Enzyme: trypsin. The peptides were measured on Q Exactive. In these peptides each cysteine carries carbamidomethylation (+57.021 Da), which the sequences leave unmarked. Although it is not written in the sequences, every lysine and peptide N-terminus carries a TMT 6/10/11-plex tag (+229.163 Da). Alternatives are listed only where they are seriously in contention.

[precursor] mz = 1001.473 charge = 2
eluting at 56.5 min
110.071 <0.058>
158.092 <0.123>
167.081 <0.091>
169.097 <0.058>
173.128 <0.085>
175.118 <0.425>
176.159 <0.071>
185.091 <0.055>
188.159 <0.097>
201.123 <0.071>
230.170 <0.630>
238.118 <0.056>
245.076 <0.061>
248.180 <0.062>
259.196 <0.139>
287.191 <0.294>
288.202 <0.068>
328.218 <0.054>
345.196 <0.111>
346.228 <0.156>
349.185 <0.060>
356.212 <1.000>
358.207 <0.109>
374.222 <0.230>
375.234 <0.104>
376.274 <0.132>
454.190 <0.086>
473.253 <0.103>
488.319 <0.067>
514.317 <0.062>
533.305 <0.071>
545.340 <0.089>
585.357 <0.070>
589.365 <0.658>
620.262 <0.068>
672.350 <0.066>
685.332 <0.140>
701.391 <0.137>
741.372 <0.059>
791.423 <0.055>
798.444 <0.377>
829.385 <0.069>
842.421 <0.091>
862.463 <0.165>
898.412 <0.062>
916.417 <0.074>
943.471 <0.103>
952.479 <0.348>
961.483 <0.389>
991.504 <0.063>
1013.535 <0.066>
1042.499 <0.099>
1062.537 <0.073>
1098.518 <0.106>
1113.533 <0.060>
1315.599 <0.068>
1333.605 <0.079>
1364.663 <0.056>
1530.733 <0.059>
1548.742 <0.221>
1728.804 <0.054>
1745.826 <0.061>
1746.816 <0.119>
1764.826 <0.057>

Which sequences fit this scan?
* GS[Phospho]PSGGSTAEASDTLSIR - 99%

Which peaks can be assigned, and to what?
158.092 -> y1-17 | 167.081 -> PS-18 internal | 173.128 -> LS-28 internal | 175.118 -> y1 | 185.091 -> PS internal | 201.123 -> LS internal | 230.170 -> cleaved tag | 259.196 -> a1 | 287.191 -> b1 | 288.202 -> y2 | 356.212 -> b2-98 | 358.207 -> y3-17 | 375.234 -> y3 | 454.190 -> b2 | 488.319 -> y4 | 589.365 -> y5 | 620.262 -> b4-18 | 741.372 -> b7-98 | 791.423 -> y7 | 842.421 -> b8-98 | 862.463 -> y8 | 952.479 -> prec-98^2 | 991.504 -> y9 | 1042.499 -> b10-98 | 1062.537 -> y10 | 1113.533 -> b11-98 | 1315.599 -> b13-98 | 1364.663 -> y14 | 1530.733 -> y16-18 | 1548.742 -> y16

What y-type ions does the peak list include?
y1, y2, y3, y4, y5, y7, y8, y9, y10, y14 and y16.